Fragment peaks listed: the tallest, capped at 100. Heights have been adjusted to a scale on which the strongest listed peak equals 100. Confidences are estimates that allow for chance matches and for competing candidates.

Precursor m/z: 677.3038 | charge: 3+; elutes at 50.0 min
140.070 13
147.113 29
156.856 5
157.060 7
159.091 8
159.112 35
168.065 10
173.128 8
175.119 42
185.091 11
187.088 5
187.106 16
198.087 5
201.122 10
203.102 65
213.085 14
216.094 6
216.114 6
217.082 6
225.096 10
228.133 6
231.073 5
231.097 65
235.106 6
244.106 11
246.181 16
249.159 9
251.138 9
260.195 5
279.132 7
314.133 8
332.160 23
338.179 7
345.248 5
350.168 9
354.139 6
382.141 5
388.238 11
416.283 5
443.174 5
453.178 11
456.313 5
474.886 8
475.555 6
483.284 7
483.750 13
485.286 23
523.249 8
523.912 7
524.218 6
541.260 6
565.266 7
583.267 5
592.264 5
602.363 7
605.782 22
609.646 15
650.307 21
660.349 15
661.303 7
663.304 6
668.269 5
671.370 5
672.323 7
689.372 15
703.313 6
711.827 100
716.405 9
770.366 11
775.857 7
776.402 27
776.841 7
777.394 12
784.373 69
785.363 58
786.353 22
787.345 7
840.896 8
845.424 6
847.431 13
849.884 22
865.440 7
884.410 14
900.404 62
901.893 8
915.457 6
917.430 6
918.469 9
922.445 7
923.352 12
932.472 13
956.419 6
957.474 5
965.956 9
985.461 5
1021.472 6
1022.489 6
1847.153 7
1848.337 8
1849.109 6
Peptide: TETEFPDEDEETRLYR
Reliability: 99%
Formula: C86H128N22O35
Monoisotopic mass: 2028.8912 Da
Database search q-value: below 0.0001
From protein: RNA-binding protein 33 (RBM33, Q96EV2)
Position in protein: 776-791
Species: Homo sapiens
Measured neutral mass: 2028.890 Da
Order taken from the database: T1-E2, E10-L14
Fragment assignments:
175.119: y_1
203.102: a_2
213.085: b_2-H2O
231.097: b_2
314.133: b_3-H2O
338.179: y_2
443.174: b_4-H2O
483.750: y_7++
541.260: y_8++
605.782: y_9++
663.304: y_10++
703.313: y_11-NH3++
711.827: y_11++
776.841: y_12-NH3++
785.363: y_12++
849.884: y_13++
900.404: y_14++
956.419: y_15-NH3++

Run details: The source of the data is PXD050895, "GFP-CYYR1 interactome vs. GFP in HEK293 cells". The sample was obtained from Homo sapiens. Conditions of this sample: strain: HEK293; material: cell lysate; extract: GFP-Trap affinity pull-down. Protease: trypsin. Fragment spectra were generated by HCD and measured on Q Exactive HF-X.